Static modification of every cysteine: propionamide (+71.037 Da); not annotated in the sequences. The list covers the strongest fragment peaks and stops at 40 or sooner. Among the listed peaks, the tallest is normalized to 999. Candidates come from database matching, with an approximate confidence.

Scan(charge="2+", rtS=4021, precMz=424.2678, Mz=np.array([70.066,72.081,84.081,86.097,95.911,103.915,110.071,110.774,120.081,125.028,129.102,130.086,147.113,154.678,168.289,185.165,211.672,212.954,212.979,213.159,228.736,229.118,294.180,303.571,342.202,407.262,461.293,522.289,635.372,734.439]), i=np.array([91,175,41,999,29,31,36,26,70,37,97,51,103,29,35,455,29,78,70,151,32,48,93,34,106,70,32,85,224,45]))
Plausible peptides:
  IVIDLFK - 99%
PTMs: none | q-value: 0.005 | Protein: Serpin family D member 1 (SERPIND1, F6R4P6) | Location: 499-505 | Residues the ladder does not order: none
Marked peaks: 86.097 [imm. L/I], 185.165 [a2], 635.372 [y5], 72.081 [imm. V], 213.159 [b2], 342.202 [int IDL], 147.113 [y1], 129.102 [y1-H2O], 294.180 [y2], 522.289 [y4], 120.081 [imm. F], 407.262 [y3], 130.086 [y1-NH3], 229.118 [int ID], 734.439 [y6], 84.081 [imm. K-NH3]

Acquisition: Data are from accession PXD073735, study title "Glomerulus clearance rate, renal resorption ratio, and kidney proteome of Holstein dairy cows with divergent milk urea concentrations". Taxonomy: Bos taurus. The sample: strain: German Holstein; material: kidney cortex and medulla; medium: total mixed ration, 15% crude protein. Proteins were proteolysed with trypsin. Run on Q Exactive HF.